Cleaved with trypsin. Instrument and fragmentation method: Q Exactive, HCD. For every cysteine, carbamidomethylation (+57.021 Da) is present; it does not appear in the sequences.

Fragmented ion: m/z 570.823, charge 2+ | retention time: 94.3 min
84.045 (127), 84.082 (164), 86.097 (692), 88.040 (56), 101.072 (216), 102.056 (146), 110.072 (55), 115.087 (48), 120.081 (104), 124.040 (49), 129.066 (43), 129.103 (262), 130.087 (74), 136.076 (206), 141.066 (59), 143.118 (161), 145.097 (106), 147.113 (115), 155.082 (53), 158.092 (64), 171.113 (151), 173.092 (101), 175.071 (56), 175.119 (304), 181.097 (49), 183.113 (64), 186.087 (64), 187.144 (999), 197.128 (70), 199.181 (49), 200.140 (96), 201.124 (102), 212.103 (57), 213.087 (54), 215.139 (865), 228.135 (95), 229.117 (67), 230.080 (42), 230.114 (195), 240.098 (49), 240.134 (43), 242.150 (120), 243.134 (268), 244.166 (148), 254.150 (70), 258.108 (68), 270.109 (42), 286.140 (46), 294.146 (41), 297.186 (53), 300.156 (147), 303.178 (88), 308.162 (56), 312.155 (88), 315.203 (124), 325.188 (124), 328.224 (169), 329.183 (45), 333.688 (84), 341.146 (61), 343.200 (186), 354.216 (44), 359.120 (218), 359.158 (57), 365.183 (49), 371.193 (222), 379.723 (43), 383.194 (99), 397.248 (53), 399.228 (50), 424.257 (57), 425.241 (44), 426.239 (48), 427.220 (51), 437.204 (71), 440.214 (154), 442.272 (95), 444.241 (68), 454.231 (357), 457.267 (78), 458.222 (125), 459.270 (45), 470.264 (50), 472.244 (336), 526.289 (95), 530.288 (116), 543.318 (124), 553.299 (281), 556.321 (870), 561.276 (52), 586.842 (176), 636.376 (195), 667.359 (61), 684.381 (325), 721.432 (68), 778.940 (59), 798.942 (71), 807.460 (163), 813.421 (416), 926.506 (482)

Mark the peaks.
y(1) = 175.119; y(2) = 303.178; y(4) = 459.270; y(5) = 556.321; y(6) = 684.381; y(7) = 813.421; y(8) = 926.506; b(2) = 215.139; b(3) = 328.224; b(4) = 457.267; y(1)-NH3 = 158.092; y(6)-NH3 = 667.359; b(2)-H2O = 197.128; a(2) = 187.144; internal-PGV = 254.150; internal-LEQ = 371.193; immonium E-H2O = 84.045; immonium L/I = 86.097; immonium Q = 101.072; immonium E = 102.056

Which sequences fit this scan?
TLLEQPGVQR
Posterior probability: 0.99
Runners-up: none

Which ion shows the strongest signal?
m/z 187.144 is labelled a(2), which refers to the first 2 residues (TL), charge 1+, minus CO.

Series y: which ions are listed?
y1, y2, y4, y5, y6, y7 and y8.

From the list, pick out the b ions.
b2, b3 and b4.

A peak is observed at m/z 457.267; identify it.
m/z 457.267 = b(4); the first 4 residues (TLLE), charge 1+.